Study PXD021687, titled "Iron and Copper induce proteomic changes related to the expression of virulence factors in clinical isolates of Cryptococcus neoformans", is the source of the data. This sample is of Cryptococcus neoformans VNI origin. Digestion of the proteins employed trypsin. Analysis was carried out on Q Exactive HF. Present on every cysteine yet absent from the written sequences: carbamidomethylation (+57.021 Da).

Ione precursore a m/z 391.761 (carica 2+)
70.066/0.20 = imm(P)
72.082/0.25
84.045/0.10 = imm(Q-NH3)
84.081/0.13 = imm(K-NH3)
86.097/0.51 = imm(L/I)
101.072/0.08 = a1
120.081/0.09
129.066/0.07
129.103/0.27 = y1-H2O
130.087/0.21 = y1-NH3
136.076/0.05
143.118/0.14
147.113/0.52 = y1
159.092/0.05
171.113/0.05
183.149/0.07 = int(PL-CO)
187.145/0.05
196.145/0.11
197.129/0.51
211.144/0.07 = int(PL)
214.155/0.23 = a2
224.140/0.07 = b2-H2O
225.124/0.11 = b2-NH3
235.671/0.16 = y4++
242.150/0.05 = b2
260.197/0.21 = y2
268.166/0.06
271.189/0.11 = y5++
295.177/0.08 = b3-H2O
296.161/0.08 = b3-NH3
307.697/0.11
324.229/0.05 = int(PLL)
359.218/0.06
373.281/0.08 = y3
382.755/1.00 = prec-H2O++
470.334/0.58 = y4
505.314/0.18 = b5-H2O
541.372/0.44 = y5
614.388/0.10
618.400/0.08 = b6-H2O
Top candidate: QIAPLLK (firm)
Mods: none; Formula: C37H67N9O9; Bond coverage: 5 of 6; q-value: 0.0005; From protein: Exopolyphosphatase (CNAG_04354, J9VZB5)